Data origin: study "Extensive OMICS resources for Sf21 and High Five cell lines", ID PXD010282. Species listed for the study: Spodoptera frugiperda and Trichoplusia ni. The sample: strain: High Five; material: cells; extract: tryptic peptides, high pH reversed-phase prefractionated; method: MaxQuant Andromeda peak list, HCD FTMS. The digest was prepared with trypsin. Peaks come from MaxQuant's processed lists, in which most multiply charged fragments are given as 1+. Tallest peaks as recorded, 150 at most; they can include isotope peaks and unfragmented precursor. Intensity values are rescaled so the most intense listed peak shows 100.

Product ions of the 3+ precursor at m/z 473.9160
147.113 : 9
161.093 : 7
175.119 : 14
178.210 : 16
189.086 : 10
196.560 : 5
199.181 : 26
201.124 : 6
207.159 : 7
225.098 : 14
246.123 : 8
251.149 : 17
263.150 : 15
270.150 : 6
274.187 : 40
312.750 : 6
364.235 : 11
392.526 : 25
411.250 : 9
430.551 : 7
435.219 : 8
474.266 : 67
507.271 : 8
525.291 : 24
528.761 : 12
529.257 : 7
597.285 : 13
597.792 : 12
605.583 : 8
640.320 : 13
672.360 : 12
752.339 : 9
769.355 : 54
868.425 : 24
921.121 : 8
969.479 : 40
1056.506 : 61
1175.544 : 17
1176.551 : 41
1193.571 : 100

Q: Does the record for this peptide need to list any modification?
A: No modifications to list.

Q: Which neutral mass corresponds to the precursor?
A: (m/z − 1.00728) × 3 = 1418.726 Da.

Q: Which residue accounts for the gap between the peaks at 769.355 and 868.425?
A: Measured gap 99.070 versus residue mass 99.068: a match to valine (V).

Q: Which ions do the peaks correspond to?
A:
175.119	y1 +R
274.187	y2 +V
411.250	y3 +H
525.291	y4 +N
263.150	y4^2
640.320	y5 +D
769.355	y6 +E
868.425	y7 +V
969.479	y8 +T
1056.506	y9 +S
528.761	y9^2
1193.571	y10 +H
597.285	y10^2
364.235	b3 +ILH
752.339	y6-NH3
1175.544	y10-H2O
1176.551	y10-NH3
199.181	a2
161.093	internal-ST-CO
189.086	internal-ST
201.124	internal-TV
225.098	internal-HS
251.149	internal-LH
597.792	y10^2 isotope

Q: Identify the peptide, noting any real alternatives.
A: ILHSTVEDNHVR
Certainty: high

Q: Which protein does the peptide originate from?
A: Protein suppressor of sable isoform X1 (LOC113498579, A0A7E5W1C9, Trichoplusia ni), residues 637 to 648.

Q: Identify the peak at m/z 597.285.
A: That peak, m/z 597.285, is y10^2: the last 10 residues (HSTVEDNHVR), charge 2+.

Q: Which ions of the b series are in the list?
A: b3.